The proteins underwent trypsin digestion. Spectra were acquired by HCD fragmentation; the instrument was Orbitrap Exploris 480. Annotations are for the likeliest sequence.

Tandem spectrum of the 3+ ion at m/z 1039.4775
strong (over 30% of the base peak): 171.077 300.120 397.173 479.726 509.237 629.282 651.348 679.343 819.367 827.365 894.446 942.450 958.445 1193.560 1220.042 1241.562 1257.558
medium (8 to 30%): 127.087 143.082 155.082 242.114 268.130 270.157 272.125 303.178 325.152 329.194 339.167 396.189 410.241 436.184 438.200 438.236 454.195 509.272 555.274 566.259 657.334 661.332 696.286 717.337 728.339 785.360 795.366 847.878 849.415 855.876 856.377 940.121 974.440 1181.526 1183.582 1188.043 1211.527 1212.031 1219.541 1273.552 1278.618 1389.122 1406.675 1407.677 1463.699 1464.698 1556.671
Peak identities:
- P(+15.99)GA internal, 242.114
- P(+15.99)GP internal, 268.130
- P(+15.99)GE internal, 300.120
- GPP(+15.99)G internal, 325.152
- y3, 329.194
- PP(+15.99)GA internal, 339.167
- P(+15.99)GPQ internal, 396.189
- PP(+15.99)GE internal, 397.173
- a5, 410.241
- P(+15.99)GPP(+15.99)G internal, 438.200
- b5, 438.236
- y10^2+, 479.726
- P(+15.99)GPP(+15.99)GA internal, 509.237
- y13^2+, 629.282
- a8, 651.348
- b8-H2O, 661.332
- b8, 679.343
- y7, 717.337
- y17-CH4SO^2+, 795.366
- y17^2+, 827.365
- b10, 849.415
- y18^2+, 855.876
- y18^2+ isotope, 856.377
- y10-CH4SO, 894.446
- y10, 958.445
- y13-CH4SO, 1193.560
- y25^2+, 1219.541
- y25^2+ isotope, 1220.042
- y13, 1257.558
- b14, 1278.618
- b15, 1406.675
- b15 isotope, 1407.677
- b16, 1463.699
- b16 isotope, 1464.698
- y16, 1556.671
Likeliest peptide: GLP(+15.99)GPP(+15.99)GAP(+15.99)GPQGFQGPP(+15.99)GEP(+15.99)GEP(+15.99)GASGPM(+15.99)GPR
Certainty: 20%
Other contenders: GLP(+15.99)GPP(+15.99)GAP(+15.99)GPQGFQGPP(+15.99)GEP(+15.99)GEP(+15.99)GASGP(+15.99)MGPR (confidence 10%)
Localization is not certain.
Observed mass: 3115.411 Da